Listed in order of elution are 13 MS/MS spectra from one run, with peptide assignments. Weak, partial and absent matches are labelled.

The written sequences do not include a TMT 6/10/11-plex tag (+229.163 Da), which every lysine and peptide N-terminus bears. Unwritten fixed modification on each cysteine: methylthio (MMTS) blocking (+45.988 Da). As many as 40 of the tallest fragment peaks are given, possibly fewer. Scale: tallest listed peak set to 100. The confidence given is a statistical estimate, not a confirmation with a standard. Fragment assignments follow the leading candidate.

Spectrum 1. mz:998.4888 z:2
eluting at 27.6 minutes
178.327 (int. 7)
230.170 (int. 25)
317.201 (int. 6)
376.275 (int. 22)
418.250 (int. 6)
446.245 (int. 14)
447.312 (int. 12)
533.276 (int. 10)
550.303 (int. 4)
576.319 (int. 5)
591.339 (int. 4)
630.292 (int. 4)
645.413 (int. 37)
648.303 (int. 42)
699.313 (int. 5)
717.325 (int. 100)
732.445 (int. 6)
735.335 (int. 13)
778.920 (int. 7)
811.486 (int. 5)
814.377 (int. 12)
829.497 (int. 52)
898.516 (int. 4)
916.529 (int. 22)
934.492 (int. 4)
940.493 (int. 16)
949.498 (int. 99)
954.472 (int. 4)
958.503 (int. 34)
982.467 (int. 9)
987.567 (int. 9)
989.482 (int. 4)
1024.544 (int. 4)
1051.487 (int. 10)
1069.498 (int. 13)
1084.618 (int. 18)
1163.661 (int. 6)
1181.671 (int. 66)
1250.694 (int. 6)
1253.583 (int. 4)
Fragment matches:
376.275,y1+ +K
447.312,y2+ +A
645.413,y4+ +PT
732.445,y5+ +S
829.497,y6+ +P
916.529,y7+ +S
987.567,y8+ +A
1084.618,y9+ +P
1181.671,y10+ +P
591.339,y10++
317.201,b1+ +S
446.245,b2+ +Q[+0.9840]
811.486,y6-H2O+
898.516,y7-H2O+
1163.661,y10-H2O+
1250.694,y11-H2O+
630.292,b4-H3PO4+
717.325,b5-H3PO4+
814.377,b6-H3PO4+
982.467,b8-H3PO4+
1069.498,b9-H3PO4+
1253.583,b11-H3PO4+
418.250,a2+
949.498,parent-H3PO4++
989.482,parent-H2O++
230.170,cleaved tag
Candidate peptides:
1. SQ[+0.9840]S[+79.9663]DSPPASPSPTAK (prob. 90%)

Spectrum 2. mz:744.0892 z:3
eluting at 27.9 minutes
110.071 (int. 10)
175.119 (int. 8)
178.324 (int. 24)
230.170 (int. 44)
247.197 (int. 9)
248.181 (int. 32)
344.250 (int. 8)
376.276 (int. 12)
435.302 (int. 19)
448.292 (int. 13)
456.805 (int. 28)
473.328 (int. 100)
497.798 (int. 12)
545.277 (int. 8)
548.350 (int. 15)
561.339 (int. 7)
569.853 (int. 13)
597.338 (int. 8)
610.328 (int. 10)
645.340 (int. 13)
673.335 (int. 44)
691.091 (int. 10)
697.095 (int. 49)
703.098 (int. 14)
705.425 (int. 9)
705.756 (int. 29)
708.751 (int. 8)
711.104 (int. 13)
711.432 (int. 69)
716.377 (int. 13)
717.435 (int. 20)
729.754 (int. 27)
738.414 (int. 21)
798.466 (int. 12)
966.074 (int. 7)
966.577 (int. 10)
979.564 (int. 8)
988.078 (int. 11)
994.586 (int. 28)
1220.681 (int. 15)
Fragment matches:
376.276,y1+ +K
473.328,y2+ +P
798.466,y5+ +TSH
994.586,y7+ +PV
497.798,y7++
1220.681,y9+ +PE
711.104,parent-H3PO4+++
110.071,imm(H)
230.170,cleaved tag
Candidate peptides:
1. RVKS[+79.9663]PEPVTSHPK as its M+1 isotope (prob. 60%)

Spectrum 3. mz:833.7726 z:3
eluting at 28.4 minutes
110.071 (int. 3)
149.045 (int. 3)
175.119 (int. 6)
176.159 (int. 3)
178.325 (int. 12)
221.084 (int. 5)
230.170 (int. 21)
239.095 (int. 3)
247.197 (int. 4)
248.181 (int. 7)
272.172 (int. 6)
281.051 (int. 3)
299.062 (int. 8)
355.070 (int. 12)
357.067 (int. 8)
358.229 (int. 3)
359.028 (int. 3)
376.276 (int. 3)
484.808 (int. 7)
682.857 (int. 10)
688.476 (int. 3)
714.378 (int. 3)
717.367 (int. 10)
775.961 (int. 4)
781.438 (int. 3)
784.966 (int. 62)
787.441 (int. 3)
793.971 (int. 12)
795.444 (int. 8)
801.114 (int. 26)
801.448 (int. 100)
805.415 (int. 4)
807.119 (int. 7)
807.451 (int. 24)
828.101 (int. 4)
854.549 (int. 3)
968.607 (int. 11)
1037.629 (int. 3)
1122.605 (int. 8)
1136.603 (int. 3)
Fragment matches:
175.119,y1+ +R
272.172,y2+ +P
968.607,y6+
484.808,y6++
358.229,b1+ +Q
1037.629,y7-H3PO4+
230.170,cleaved tag
Candidate peptides:
1. QQSSSSKGDS[+79.9663]PELKPR as its M+1 isotope (prob. 50%)
2. QQ[+0.9840]S[+79.9663]SSSKGDSPELKPR (prob. 5%)

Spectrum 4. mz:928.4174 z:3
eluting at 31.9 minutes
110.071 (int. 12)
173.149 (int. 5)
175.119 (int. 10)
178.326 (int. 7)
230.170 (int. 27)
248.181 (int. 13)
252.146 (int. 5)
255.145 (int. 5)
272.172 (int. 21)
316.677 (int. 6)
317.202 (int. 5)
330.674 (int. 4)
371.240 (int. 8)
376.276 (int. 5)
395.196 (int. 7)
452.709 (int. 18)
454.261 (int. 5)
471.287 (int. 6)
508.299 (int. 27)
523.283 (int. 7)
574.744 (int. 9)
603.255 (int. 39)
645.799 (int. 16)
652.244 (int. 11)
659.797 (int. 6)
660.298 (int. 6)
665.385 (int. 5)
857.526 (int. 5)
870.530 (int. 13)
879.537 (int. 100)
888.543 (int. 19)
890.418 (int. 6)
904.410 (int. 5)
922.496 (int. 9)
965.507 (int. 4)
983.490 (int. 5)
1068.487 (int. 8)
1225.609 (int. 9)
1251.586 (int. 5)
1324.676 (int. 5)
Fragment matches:
175.119,y1+ +R
272.172,y2+ +P
371.240,y3+ +V
508.299,y4+ +H
317.202,b1+ +S
454.261,b2+ +H
652.244,b9++
255.145,y2-NH3+
523.283,b3-H3PO4+
603.255,b3-H2O+
330.674,b4-H3PO4++
395.196,b5-H3PO4++
904.410,b6-H3PO4+
452.709,b6-H3PO4++
574.744,b8-H3PO4++
659.797,b10-H3PO4++
110.071,imm(H)
230.170,cleaved tag
660.298,b10-H3PO4++ M+1
Candidate peptides:
1. SHS[+79.9663]HEDEDGIVSSEYHRHVPR as its M+1 isotope (prob. 98%)

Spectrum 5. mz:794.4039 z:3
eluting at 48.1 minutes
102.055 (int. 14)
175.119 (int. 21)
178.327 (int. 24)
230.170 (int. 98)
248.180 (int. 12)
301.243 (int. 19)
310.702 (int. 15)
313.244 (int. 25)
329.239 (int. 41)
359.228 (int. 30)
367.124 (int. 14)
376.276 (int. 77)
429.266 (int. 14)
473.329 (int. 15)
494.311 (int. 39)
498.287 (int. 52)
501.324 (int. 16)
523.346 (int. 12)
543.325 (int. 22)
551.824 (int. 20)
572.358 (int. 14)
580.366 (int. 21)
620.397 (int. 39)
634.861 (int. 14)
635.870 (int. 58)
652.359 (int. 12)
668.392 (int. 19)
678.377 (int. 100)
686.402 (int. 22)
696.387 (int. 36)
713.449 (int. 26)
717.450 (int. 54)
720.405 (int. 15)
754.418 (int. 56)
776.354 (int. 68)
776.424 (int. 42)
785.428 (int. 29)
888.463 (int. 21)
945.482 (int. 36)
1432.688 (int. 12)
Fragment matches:
376.276,y1+ +K
523.346,y2+ +F
620.397,y3+ +P
310.702,y3++
717.450,y4+ +P
359.228,y4++
501.324,b3+ +ASI
572.358,b4+ +A
686.402,b5+ +N
888.463,b7+ +SD
945.482,b8+ +G
668.392,b5-H2O+
473.329,a3+
230.170,cleaved tag
Candidate peptides:
1. ASIANSDGPPAGSQT[+79.9663]PPFK as its M+1 isotope (prob. 70%)
2. ASIANSDGPPAGS[+79.9663]QTPPFK as its M+1 isotope (prob. 25%)
The site of the modification is ambiguous.

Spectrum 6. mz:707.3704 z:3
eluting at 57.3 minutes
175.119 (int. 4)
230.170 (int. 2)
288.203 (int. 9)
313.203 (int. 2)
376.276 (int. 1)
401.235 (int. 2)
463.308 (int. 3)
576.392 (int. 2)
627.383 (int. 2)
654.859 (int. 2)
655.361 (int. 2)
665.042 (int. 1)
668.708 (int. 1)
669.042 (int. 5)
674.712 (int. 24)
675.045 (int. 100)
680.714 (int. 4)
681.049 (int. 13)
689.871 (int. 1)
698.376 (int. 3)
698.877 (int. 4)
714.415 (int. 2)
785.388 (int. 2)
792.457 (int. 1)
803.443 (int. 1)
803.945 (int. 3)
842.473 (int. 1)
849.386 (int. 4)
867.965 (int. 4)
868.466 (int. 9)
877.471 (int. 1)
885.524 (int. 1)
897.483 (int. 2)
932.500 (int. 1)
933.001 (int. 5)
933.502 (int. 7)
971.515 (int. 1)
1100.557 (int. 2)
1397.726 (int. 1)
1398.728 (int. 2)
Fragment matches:
175.119,y1+ +R
288.203,y2+ +L
627.383,y5+ +PLE
714.415,y6+ +S
842.473,y7+ +Q
971.515,y8+ +E
1100.557,y9+ +Q[+0.9840]
313.203,b4-H2O++
654.859,b10-H3PO4++
698.376,b11-H3PO4++
803.443,b13-H3PO4++
867.965,b14-H3PO4++
674.712,parent-H3PO4+++
230.170,cleaved tag
655.361,b10-H3PO4++ M+1
698.877,b11-H3PO4++ M+1
Candidate peptides:
1. LGSRPS[+79.9663]IQ[+0.9840]EQSPLELR (prob. 90%)

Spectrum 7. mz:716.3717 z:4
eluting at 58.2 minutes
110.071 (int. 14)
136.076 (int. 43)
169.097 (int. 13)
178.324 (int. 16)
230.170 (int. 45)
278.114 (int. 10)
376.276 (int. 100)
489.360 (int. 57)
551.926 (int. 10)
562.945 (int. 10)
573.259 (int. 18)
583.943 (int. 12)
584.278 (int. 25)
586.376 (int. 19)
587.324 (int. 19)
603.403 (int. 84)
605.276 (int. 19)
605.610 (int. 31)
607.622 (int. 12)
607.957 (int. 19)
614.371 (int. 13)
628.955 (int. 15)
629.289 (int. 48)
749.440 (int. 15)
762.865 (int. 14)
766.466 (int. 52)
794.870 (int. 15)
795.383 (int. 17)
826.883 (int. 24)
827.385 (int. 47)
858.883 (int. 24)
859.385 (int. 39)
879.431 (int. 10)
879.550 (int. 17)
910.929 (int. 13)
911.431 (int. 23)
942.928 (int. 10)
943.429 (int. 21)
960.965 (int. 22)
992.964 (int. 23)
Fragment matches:
376.276,y1+ +K
489.360,y2+ +L
603.403,y3+ +N
766.466,y4+ +Y
879.550,y5+ +L
587.324,b3+ +IED
858.883,b12++
605.276,b13+++ +P
942.928,b14++ +A
628.955,b14+++
586.376,y3-NH3+
749.440,y4-NH3+
169.097,int PA
278.114,int YN
110.071,imm(H)
136.076,imm(Y)
230.170,cleaved tag
605.610,b13+++ M+1
859.385,b12++ M+1
943.429,b14++ M+1
Candidate peptides:
1. IEDM[+15.9949]AM[+31.9898]MTHLHEPAVLYNLK (prob. 15%)
2. IEDM[+15.9949]AMM[+31.9898]THLHEPAVLYNLK (prob. 15%)
3. IEDMAM[+31.9898]M[+15.9949]THLHEPAVLYNLK (prob. 5%)
The site of the modification is ambiguous.

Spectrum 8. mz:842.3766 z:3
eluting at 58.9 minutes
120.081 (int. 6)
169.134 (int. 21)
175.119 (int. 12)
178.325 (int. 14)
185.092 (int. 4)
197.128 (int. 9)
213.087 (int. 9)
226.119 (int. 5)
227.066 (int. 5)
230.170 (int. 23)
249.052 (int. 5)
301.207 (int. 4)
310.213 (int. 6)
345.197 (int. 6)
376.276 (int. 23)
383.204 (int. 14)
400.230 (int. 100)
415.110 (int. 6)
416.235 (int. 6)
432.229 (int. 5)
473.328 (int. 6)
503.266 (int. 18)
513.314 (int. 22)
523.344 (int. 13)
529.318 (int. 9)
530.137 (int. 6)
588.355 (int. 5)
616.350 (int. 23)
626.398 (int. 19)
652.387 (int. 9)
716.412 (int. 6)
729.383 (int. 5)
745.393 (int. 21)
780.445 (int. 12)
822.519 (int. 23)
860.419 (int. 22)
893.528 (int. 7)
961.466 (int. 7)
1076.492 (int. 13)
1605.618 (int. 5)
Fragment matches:
175.119,y1+ +R
400.230,y4+ +PGA
513.314,y5+ +I
626.398,y6+ +L
822.519,y8+ +PV
345.197,b1+ +D
432.229,b2+ +S
503.266,b3+ +A
616.350,b4+ +L
745.393,b5+ +Q[+0.9840]
860.419,b6+ +D
383.204,y4-NH3+
1605.618,b13-H3PO4+
588.355,a4+
169.134,int PV-CO
185.092,int DP-CO
197.128,int PV
213.087,int DP
226.119,int PGA
310.213,int PVL
230.170,cleaved tag
Candidate peptides:
1. DSALQ[+0.9840]DT[+79.9663]DDSDDDPVLIPGAR (prob. 90%)

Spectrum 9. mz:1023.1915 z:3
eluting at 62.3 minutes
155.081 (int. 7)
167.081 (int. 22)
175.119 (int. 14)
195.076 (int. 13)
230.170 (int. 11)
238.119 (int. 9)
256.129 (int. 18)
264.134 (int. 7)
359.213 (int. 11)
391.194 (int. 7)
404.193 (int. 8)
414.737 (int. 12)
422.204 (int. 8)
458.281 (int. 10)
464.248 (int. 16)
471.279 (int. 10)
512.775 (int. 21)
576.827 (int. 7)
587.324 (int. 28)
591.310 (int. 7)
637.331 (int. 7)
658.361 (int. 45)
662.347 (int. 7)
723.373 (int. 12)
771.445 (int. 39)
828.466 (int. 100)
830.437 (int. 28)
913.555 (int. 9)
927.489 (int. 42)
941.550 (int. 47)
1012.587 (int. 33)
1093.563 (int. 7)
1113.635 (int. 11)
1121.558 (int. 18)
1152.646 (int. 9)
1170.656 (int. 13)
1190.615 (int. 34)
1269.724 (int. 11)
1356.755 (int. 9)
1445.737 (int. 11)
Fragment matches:
175.119,y1+ +R
391.194,y3+ +TD
591.310,y5+ +TV
662.347,y6+ +A
830.437,y8+ +PA
927.489,y9+ +P
464.248,y9++
512.775,y10++ +P
359.213,b1+ +Q[+0.9840]
458.281,b2+ +V
587.324,b3+ +E
658.361,b4+ +A
771.445,b5+ +L
828.466,b6+ +G
941.550,b7+ +L
1012.587,b8+ +A
1093.563,y11-H2O+
1190.615,y12-H2O+
1445.737,y15-H2O+
723.373,y15-H2O++
1152.646,b10-H3PO4+
913.555,a7+
155.081,int PG
238.119,int SPA-H2O
256.129,int SPA
230.170,cleaved tag
Candidate peptides:
1. Q[+0.9840]VEALGLAT[+79.9663]GVSPAPGTPSPPPAATVTDR (prob. 90%)

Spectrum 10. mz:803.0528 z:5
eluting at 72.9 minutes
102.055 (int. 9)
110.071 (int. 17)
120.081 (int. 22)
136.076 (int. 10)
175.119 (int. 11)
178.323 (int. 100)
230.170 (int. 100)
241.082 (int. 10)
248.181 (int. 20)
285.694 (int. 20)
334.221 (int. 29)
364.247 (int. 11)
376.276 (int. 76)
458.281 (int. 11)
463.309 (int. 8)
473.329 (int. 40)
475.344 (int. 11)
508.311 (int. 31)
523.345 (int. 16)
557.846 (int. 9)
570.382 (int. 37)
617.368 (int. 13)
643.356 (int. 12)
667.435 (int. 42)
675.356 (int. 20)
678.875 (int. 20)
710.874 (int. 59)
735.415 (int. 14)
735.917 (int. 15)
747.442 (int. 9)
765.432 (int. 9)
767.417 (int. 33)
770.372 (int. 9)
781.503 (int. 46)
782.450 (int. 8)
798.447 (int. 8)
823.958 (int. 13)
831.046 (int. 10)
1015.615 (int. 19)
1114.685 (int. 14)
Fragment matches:
376.276,y1+ +K
473.329,y2+ +P
570.382,y3+ +P
285.694,y3++
667.435,y4+ +P
334.221,y4++
458.281,b2+ +EV
781.503,b5+ +PLL
1015.615,b7+ +PH
508.311,b7++
1114.685,b8+ +V
557.846,b8++
102.055,imm(E)
110.071,imm(H)
230.170,cleaved tag
Candidate peptides:
1. EVPLLPHVPPTSPPKSPVSDTLSGALTS[+79.9663]PPPK as its M+1 isotope (prob. 40%)
2. EVPLLPHVPPTS[+79.9663]PPKSPVSDTLSGALTSPPPK as its M+1 isotope (prob. 15%)
3. EVPLLPHVPPTSPPKS[+79.9663]PVSDTLSGALTSPPPK as its M+1 isotope (prob. 10%)
4. EVPLLPHVPPTSPPKSPVSDTLSGALT[+79.9663]SPPPK as its M+1 isotope (prob. 10%)
The site of the modification is ambiguous.

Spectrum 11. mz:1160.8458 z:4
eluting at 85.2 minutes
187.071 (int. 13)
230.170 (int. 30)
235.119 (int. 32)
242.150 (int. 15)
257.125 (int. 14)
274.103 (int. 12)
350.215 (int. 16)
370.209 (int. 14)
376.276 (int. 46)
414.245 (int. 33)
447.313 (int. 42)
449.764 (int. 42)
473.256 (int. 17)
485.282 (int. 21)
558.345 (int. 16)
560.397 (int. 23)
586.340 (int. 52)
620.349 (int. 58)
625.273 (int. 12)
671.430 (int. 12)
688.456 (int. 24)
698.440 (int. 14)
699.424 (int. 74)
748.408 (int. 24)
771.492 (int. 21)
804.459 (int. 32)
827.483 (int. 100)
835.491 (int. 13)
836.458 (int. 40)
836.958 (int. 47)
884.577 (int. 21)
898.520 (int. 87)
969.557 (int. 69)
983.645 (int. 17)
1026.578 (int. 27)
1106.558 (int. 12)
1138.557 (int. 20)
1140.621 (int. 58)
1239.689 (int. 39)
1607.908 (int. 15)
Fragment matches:
376.276,y1+ +K
447.313,y2+ +A
560.397,y3+ +L
688.456,y4+ +Q
835.491,y5+ +M[+15.9949]
836.458,y12++
1138.557,y18++
473.256,b2+ +QN[+0.9840]
586.340,b3+ +L
699.424,b4+ +L
827.483,b5+ +Q
898.520,b6+ +A
969.557,b7+ +A
1026.578,b8+ +G
1140.621,b9+ +N
1239.689,b10+ +V
671.430,y4-NH3+
771.492,y5-CH4SO+
884.577,y6-CH4SO+
983.645,y7-CH4SO+
1607.908,y12-CH4SO+
804.459,y12-CH4SO++
1106.558,y18-CH4SO++
558.345,a3+
187.071,int GE
235.119,int PH
242.150,int LQ
257.125,int QQ
274.103,int SGE
370.209,int LQQ
625.273,int PHFQD
230.170,cleaved tag
836.958,y12++ M+1
Candidate peptides:
1. QN[+0.9840]LLQAAGNVGQASGELLQQIGESDTDPHFQDVLM[+15.9949]QLAK as its M+1 isotope (prob. 60%)
2. Q[+0.9840]NLLQAAGNVGQASGELLQQIGESDTDPHFQDVLM[+15.9949]QLAK as its M+1 isotope (prob. 30%)

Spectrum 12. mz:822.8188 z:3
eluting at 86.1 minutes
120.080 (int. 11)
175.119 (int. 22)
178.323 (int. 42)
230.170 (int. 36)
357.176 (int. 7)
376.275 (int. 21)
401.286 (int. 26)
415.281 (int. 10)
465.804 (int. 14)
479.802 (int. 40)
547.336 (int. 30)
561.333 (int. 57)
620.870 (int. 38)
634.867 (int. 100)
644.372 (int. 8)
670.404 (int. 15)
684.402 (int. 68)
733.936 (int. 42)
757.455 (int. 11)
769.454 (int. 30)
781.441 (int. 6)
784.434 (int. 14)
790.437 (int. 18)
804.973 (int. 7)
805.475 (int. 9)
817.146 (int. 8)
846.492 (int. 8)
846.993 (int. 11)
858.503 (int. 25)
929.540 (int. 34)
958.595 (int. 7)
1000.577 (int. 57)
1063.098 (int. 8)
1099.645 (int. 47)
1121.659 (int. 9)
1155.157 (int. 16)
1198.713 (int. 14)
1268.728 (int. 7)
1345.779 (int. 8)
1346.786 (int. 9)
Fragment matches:
175.119,y1+ +R
401.286,y3+ +II
644.372,y5+ +QD
757.455,y6+ +L
858.503,y7+ +T
929.540,y8+ +A
1000.577,y9+ +A
1099.645,y10+ +V
1198.713,y11+ +V
1345.779,y12+ +F
415.281,b3++ +LKQ[+0.9840]
958.595,b4+ +E
479.802,b4++
1121.659,b5+ +Y
561.333,b5++
1268.728,b6+ +F
634.867,b6++
684.402,b7++ +V
733.936,b8++ +V
769.454,b9++ +A
804.973,b10++ +A
846.492,b11-H2O++
817.146,parent-NH3+++
357.176,int LQD
120.080,imm(F)
230.170,cleaved tag
805.475,b10++ M+1
846.993,b11-H2O++ M+1
1346.786,y12+ M+1
Candidate peptides:
1. LKQ[+0.9840]EYFVVAATLQDIIR (prob. 95%)

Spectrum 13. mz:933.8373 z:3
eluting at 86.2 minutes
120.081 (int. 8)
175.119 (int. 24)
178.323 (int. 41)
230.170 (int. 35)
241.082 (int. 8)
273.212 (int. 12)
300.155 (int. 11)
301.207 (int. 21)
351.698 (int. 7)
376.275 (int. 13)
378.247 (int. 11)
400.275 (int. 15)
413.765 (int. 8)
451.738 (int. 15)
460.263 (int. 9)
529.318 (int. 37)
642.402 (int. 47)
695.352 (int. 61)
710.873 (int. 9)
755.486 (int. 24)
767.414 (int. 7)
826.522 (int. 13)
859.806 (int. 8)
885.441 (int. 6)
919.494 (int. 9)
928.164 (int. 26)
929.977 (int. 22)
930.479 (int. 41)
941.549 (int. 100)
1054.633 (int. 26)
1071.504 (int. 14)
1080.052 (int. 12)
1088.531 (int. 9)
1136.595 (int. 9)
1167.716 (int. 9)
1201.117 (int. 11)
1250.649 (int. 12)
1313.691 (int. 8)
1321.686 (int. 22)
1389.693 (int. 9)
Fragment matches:
175.119,y1+ +R
460.263,y3+ +RE
351.698,y5++ +IE
451.738,y7++ +AE
1088.531,y9+ +GE
1389.693,y12+ +STL
695.352,y12++
929.977,y16++
301.207,b1+ +A
400.275,b2+ +V
529.318,b3+ +E
642.402,b4+ +I
755.486,b5+ +L
826.522,b6+ +A
941.549,b7+ +D
1054.633,b8+ +I
1167.716,b9+ +I
885.441,y7-NH3+
1071.504,y9-NH3+
273.212,a1+
928.164,parent-NH3+++
300.155,int LAD
230.170,cleaved tag
930.479,y16++ M+1
Candidate peptides:
1. AVEILADIIQN[+0.9840]STLGEAEIERER (prob. 95%)

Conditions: Taxon: Mus musculus. The digest was prepared with trypsin. Note that the instrument was Orbitrap Fusion Lumos.